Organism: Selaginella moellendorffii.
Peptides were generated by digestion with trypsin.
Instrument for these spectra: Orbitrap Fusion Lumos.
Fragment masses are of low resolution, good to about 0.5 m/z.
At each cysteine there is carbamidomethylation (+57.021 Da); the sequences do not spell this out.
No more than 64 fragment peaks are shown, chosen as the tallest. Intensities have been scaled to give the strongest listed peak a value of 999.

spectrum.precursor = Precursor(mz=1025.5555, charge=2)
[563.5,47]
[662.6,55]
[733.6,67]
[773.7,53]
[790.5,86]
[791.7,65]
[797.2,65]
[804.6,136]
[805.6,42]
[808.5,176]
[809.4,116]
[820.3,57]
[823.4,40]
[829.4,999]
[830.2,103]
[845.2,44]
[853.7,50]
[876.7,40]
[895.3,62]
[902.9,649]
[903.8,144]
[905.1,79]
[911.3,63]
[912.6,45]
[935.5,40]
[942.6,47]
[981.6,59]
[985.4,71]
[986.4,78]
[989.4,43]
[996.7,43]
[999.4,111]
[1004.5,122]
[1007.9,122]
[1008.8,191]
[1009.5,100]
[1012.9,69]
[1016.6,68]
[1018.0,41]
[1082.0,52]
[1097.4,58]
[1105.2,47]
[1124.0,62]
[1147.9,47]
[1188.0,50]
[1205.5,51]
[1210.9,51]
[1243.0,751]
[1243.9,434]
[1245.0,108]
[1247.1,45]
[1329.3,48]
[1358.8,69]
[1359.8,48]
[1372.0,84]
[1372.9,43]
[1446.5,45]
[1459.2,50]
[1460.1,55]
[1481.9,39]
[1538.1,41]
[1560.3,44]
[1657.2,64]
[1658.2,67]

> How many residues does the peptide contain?
19 residues.

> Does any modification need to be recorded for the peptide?
No, there is none to report.

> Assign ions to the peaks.
ion	m/z
y5	563.5
y6 +V	662.6
y7 +A	733.6
y8 +A	804.6
y12	1243.0
y13 +E	1372.0
y16 +PTS	1657.2
y16(2+)	829.4
y17(2+) +F	902.9
b7	808.5
b7-H2O	790.5
y8 M+1	805.6
b7 M+1	809.4
y12 M+1	1243.9
y13 M+1	1372.9
y16 M+1	1658.2

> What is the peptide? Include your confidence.
VFFPTSEPELVAAVAFAVR
Confidence: firm, 99%